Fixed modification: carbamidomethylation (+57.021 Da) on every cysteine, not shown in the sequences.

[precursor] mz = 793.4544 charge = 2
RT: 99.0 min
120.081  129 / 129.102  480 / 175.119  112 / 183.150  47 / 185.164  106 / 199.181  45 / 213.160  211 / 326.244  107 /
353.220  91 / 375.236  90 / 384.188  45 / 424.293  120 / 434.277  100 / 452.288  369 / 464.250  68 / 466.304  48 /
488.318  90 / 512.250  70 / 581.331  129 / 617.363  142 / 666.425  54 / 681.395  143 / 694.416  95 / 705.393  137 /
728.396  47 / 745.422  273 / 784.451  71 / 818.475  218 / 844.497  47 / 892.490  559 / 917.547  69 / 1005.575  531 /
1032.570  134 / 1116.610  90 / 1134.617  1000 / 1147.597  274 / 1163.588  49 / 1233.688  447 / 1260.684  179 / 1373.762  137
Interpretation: (pyro)-QLKVELFQEIVTR
Confidence: firm, 99%
Mods: cyclisation to pyroglutamate on the N-terminus
Monoisotopic mass: 1584.8875 Da
Neutral mass: 1584.894 Da
Residues the ladder does not order: Q1-L2, V11-T12
Marked peaks: y1 175.119; y3 375.236; y4 488.318; y5 617.363; y6 745.422; y7 892.490; y8 1005.575; y9 1134.617; y10 1233.688; y11^2 681.395; b3 353.220; b4 452.288; b5 581.331; b6 694.416; y6-NH3 728.396; y9-H2O 1116.610; b4-H2O 434.277; a4 424.293; prec-H2O^2 784.451; int. IV-CO 185.164; int. IV 213.160; immonium F 120.081

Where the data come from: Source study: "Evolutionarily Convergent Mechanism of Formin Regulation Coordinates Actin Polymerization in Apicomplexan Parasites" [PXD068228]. The biological source of the sample is Toxoplasma gondii ME49. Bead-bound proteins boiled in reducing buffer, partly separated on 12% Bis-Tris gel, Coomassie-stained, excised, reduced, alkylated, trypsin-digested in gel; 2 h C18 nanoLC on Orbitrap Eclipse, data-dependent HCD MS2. Recorded for this sample: strain: ME49; extract: in-gel tryptic digest. The digesting enzyme was trypsin. Spectrometer: Orbitrap Eclipse.